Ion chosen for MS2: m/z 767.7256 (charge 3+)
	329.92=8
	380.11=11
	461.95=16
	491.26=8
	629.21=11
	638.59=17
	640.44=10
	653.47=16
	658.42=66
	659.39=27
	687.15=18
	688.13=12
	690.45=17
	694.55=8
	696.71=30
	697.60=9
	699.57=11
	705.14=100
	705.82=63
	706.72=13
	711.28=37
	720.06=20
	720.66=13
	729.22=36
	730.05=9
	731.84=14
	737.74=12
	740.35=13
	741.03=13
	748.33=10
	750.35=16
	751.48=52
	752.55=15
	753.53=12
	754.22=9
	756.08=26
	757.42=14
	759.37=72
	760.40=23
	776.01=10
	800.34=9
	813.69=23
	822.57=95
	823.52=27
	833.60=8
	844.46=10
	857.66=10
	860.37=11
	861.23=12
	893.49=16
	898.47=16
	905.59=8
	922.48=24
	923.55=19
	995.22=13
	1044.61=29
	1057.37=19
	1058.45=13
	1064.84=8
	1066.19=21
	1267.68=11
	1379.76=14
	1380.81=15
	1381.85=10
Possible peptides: {"GIPQELIASLDELYTPEQER": "90%"}
Modified residues: none | Molecular formula: C101H161N25O36 | Theoretical neutral mass: 2300.1536 Da | Error: +0.6 ppm | Share of listed intensity explained: 39% | Bonds covered: 6 of 19 | Protein: Regulatory protein RecX (recX, A0AAC9W3J4) | Residues: 87-106 | Stretches of unproven order: G1-I2, P3-I7, S9-L13, P16-R20
Labelled peaks: b8 or b15 2+ = 822.57; y6 = 759.37; y5 = 658.42; b7 = 751.48; y5 isotope = 659.39; y7 = 922.48; y6 isotope = 760.40; b15-H2O 2+ = 813.69; y18 2+ = 1066.19; b13 2+ = 690.45; y7 2+ = 461.95; b7 isotope = 752.55; b13 isotope = 1380.81; b13 = 1379.76; y12 2+ = 740.35; y10 2+ or y5-H2O = 640.44; y13 2+ = 776.01; y5 2+ = 329.92

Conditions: This sample is of Eubacterium limosum origin. Experimental condition: strain: ATCC 8486; genome: CP019962.1; material: cells; treatment: gamma-butyrobetaine as growth substrate; dose: 50 mM; medium: defined anaerobic low salt medium. Proteolysis: trypsin. The instrument used was Orbitrap Fusion. MS2 resolution: low (0.5 m/z tolerance).